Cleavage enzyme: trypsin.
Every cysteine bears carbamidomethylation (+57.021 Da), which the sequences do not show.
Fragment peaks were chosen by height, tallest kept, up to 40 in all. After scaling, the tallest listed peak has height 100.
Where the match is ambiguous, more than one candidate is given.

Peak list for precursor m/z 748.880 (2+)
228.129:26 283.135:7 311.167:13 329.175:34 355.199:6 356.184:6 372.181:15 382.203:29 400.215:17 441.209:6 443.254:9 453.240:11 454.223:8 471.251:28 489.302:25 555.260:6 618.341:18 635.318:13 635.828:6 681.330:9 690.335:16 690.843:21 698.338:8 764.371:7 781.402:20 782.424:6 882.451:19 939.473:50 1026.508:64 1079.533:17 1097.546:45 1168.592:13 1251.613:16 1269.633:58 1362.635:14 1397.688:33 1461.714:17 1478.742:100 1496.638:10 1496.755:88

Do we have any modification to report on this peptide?
No modifications to list.

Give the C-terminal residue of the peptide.
Lysine (K).

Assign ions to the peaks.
{"y4": 489.302, "y5 +E": 618.341, "y6 +Y": 781.402, "y7 +T": 882.451, "y8 +G": 939.473, "y9 +S": 1026.508, "y10 +A": 1097.546, "y11 +A": 1168.592, "y12 +T": 1269.633, "y12^2": 635.318, "y13 +Q": 1397.688, "b4": 400.215, "b5 +A": 471.251, "y6-NH3": 764.371, "y10-H2O": 1079.533, "y12-H2O": 1251.613, "y13-H2O^2": 690.335, "y13-NH3^2": 690.843, "b3-H2O": 311.167, "b4-H2O": 382.203, "b5-H2O": 453.240, "b5-NH3": 454.223, "b8-H2O": 698.338, "precursor": 1496.755}

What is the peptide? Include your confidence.
VQTAASGTYEQTLK
Estimated confidence: 0.99
Not ruled out: none found

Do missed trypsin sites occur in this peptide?
Count: 0.

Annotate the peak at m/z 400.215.
m/z 400.215 is assigned as b4, that is, the first 4 residues (VQTA), charge 1+.

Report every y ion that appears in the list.
y4, y5, y6, y7, y8, y9, y10, y11, y12 and y13.

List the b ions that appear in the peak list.
b4 and b5.